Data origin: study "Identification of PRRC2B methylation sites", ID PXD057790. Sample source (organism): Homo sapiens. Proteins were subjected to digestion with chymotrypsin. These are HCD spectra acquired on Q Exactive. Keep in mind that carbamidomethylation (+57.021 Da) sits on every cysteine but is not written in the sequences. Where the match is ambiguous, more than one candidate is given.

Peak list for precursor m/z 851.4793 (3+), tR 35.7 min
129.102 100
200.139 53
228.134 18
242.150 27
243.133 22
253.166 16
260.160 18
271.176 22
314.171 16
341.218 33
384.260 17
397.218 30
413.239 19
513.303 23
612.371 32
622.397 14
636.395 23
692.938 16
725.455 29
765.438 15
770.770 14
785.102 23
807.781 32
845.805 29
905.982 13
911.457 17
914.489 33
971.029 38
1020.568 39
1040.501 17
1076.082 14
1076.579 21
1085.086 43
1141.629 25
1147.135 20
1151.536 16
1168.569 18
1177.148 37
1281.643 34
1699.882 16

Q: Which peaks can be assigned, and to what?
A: 260.160 -> y2+, 397.218 -> y3+, 911.457 -> y7+, 1040.501 -> y8+, 1168.569 -> y9+, 1281.643 -> y10+, 1699.882 -> y14+, 914.489 -> y15++, 971.029 -> y16++, 1020.568 -> y17++, 1085.086 -> y18++, 1141.629 -> y19++, 1177.148 -> y20++, 785.102 -> y20+++, 200.139 -> b2+, 271.176 -> b3+, 384.260 -> b4+, 513.303 -> b5+, 612.371 -> b6+, 725.455 -> b7+, 636.395 -> b12++, 692.938 -> b13++, 1147.135 -> b20++, 242.150 -> y2-H2O+, 243.133 -> y2-NH3+, 1151.536 -> y9-NH3+, 905.982 -> y15-NH3++, 1076.082 -> y18-H2O++, 1076.579 -> y18-NH3++, 253.166 -> b3-H2O+, 845.805 -> prec-NH3+++, 314.171 -> internal ALE, 413.239 -> internal ALEV

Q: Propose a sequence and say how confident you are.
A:
1. AKALEVIKPAHILQEKEEQHQL	0.99